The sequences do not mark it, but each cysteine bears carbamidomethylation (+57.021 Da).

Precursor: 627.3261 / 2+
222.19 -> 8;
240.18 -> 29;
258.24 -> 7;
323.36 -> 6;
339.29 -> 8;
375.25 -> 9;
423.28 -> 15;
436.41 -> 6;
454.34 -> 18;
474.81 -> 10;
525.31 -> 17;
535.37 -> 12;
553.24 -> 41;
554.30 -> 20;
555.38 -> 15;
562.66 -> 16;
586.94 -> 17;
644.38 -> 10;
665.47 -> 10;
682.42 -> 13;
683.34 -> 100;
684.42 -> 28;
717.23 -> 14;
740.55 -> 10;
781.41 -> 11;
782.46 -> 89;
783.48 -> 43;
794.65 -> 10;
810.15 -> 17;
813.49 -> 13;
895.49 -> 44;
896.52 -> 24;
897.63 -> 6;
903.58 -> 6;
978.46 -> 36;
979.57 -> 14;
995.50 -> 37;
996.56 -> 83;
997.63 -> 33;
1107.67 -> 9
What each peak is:
423.28 → y3 +FEK
554.30 → y4 +M
683.34 → y5 +E
782.46 → y6 +V
895.49 → y7 +L
996.56 → y8 +T
978.46 → b8
1107.67 → b9 +E
240.18 → b2-18
454.34 → b4-18
682.42 → b6-18
813.49 → b7-18
684.42 → y5 iso1
783.48 → y6 iso1
896.52 → y7 iso1
979.57 → b8 iso1
997.63 → y8 iso1
Call: EKTLVEMFEK [confident, 99%]
Molecular formula: C56H92N12O18S
Precursor mass error: +0.3 ppm
Explained intensity: 67%
Species: Mus musculus
Precursor neutral mass: 1252.638 Da
Order not shown by the fragments: E1-K2

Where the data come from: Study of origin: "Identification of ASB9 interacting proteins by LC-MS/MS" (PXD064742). The sample is from Mus musculus. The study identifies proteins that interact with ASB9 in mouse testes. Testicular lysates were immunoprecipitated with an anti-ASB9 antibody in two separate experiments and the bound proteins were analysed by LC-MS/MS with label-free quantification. Sample details: material: testis lysate; treatment: immunoprecipitation with anti-ASB9 antibody; extract: ASB9 immunoprecipitate, in-gel digest. The proteins had been digested by trypsin. Which instrument? LTQ Orbitrap Velos. Fragment tolerance: 0.5 m/z.